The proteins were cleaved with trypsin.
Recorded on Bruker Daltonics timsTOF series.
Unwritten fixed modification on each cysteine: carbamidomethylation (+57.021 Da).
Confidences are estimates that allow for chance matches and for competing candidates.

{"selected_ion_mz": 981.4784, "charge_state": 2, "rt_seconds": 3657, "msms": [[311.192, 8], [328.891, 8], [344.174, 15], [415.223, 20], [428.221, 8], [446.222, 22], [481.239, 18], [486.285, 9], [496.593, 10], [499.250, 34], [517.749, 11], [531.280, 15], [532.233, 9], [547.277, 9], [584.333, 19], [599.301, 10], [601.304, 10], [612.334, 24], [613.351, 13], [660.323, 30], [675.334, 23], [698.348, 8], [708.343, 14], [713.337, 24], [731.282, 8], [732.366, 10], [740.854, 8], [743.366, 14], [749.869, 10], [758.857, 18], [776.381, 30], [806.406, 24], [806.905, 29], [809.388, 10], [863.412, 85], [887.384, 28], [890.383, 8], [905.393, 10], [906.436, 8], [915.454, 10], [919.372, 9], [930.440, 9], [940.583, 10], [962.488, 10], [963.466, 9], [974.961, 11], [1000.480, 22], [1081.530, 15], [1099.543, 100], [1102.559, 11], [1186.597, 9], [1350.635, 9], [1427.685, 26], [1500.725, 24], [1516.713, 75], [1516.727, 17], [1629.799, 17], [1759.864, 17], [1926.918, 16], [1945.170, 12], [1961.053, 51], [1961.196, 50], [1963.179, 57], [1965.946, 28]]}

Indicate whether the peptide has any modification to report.
No, none.

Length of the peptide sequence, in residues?
The peptide has 20 residues.

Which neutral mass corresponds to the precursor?
By the relation M = (m/z − 1.00728) × 2, M is 1960.942 Da.

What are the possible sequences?
AGLADAICDLVSTGATLEAN (0.99)

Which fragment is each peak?
415.223 (int. DLVS); 428.221 (b5); 446.222 (y4); 481.239 (b6-18); 499.250 (b6); 547.277 (y5); 612.334 (b7); 675.334 (y7); 776.381 (y8); 863.412 (y9); 887.384 (b9); 962.488 (y10); 1000.480 (b10); 1081.530 (b11-18); 1099.543 (b11); 1186.597 (b12); 1350.635 (y13); 1516.727 (b16); 1629.799 (b17)

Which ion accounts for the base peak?
Ion b11 is the peak at m/z 1099.543: the first 11 residues (AGLADAICDLV), charge 1+.

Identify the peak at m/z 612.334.
It is b7 at m/z 612.334: the first 7 residues (AGLADAI), charge 1+.

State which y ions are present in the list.
y4, y5, y7, y8, y9, y10 and y13.